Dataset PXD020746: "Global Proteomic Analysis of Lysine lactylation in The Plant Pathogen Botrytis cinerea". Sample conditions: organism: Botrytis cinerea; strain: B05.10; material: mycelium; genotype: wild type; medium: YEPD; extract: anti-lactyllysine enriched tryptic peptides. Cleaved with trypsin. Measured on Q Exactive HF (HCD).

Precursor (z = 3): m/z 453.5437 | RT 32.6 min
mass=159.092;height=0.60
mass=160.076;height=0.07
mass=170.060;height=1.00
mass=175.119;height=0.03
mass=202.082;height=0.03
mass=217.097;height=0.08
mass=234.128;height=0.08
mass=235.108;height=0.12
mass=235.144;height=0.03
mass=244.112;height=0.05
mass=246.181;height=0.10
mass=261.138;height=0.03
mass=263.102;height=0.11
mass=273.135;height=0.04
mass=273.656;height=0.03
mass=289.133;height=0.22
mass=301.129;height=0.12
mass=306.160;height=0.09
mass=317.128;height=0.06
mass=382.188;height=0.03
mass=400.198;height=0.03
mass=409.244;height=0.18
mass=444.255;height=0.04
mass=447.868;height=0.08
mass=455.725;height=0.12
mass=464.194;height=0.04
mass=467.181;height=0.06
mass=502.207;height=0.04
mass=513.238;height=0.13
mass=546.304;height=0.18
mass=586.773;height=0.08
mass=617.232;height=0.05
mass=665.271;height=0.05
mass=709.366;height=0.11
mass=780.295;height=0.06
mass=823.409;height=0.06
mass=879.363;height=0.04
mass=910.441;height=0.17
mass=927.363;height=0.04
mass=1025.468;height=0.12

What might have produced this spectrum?
WFDSNYHYVK
How sure: very high
Competing matches: none found

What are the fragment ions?
immonium W (159.09), SN internal (202.08), FD-CO internal (235.11), y2+ (246.18), FD internal (263.10), YH-CO internal (273.14), y4++ (273.66), YH internal (301.13), a2+ (306.16), HYV internal (400.20), y3+ (409.24), precursor-NH3+++ (447.87), y7++ (455.73), YHY internal (464.19), b7-NH3++ (467.18), SNYH internal (502.21), y8++ (513.24), y4+ (546.30), y9++ (586.77), y5+ (709.37), y6+ (823.41), y7+ (910.44), y8+ (1025.47)

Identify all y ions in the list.
y2, y3, y4, y5, y6, y7, y8 and y9.

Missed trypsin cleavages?
No, none.